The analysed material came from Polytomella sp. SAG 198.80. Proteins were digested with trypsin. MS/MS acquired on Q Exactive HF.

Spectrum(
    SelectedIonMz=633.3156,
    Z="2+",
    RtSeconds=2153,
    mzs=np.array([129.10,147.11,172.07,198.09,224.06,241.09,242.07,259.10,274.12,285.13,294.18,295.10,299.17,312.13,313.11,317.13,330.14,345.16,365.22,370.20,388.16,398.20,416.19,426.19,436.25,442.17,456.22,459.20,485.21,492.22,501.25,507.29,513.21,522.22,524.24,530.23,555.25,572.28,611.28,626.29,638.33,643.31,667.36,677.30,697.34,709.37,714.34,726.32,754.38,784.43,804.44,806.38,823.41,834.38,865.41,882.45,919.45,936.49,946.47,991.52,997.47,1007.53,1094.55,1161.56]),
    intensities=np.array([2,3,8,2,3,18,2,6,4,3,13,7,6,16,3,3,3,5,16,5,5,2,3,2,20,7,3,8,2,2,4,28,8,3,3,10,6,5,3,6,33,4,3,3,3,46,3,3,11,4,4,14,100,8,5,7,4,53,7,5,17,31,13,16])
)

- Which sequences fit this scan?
  NGSALNAMAAAFK, firm

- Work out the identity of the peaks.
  {"y_1-H2O": 129.10, "y_1": 147.11, "b_2": 172.07, "b_3-H2O": 241.09, "b_3-NH3": 242.07, "b_3": 259.10, "internal AMA": 274.12, "y_2": 294.18, "internal ALN": 299.17, "b_4-H2O": 312.13, "internal NAM": 317.13, "b_4": 330.14, "internal AMAA": 345.16, "y_3": 365.22, "internal ALNA": 370.20, "b_5-NH3": 426.19, "y_4": 436.25, "y_5": 507.29, "b_7-NH3": 611.28, "y_6": 638.33, "y_7": 709.37, "y_8-NH3": 806.38, "y_8": 823.41, "y_9": 936.49, "y_10": 1007.53, "y_11": 1094.55}

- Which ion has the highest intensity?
  m/z 823.41 is identified as y_8, representing the last 8 residues (NAMAAAFK), charge 1+.

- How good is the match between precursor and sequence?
  The error is -5.3 ppm, given a calculated m/z of 633.3190.

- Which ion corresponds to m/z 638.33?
  That's y_6 at m/z 638.33, in other words the last 6 residues (MAAAFK), charge 1+.

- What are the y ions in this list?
  y1, y2, y3, y4, y5, y6, y7, y8, y9, y10 and y11.